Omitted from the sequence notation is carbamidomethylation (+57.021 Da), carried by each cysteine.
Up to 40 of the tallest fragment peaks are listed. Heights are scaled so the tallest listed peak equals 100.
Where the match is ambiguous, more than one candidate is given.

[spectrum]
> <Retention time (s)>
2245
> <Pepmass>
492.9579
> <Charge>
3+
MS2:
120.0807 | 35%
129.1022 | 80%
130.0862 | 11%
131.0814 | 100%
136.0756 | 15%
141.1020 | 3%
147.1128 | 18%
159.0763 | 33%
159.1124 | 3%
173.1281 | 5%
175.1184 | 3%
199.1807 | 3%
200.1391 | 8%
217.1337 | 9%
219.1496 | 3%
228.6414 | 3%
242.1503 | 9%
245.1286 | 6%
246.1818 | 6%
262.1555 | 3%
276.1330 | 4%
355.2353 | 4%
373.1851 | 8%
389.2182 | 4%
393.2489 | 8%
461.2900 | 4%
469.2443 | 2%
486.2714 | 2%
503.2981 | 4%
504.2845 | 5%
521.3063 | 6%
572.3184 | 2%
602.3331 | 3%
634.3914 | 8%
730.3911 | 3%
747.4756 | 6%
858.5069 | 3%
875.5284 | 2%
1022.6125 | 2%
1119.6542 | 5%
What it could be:
1) SAAKPFQLLQFVK [99%]
PTMs: none
Chemical formula: C71H113N17O17
Calculated monoisotopic mass: 1475.8500 Da
Precursor mass error: +1.2 ppm
Matched intensity: 89%
Cleavages seen: 10 of 12
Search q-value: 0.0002
Fragment assignments: 147.1128 [y1] | 246.1818 [y2] | 393.2489 [y3] | 521.3063 [y4] | 634.3914 [y5] | 747.4756 [y6] | 875.5284 [y7] | 1022.6125 [y8] | 1119.6542 [y9] | 159.0763 [b2] | 602.3331 [b6] | 730.3911 [b7] | 129.1022 [y1-H2O] | 130.0862 [y1-NH3] | 504.2845 [y4-NH3] | 858.5069 [y7-NH3] | 503.2981 [y8-NH3++] | 131.0814 [a2] | 200.1391 [AK internal] | 217.1337 [PF-CO internal] | 242.1503 [QL internal] | 245.1286 [PF internal] | 276.1330 [FQ internal] | 355.2353 [QLL internal] | 373.1851 [PFQ internal] | 389.2182 [FQL internal] | 486.2714 [PFQL internal] | 120.0807 [immonium F]

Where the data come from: Enzymatic digestion was performed using trypsin. MS2 spectra: HCD, acquired on Q Exactive HF.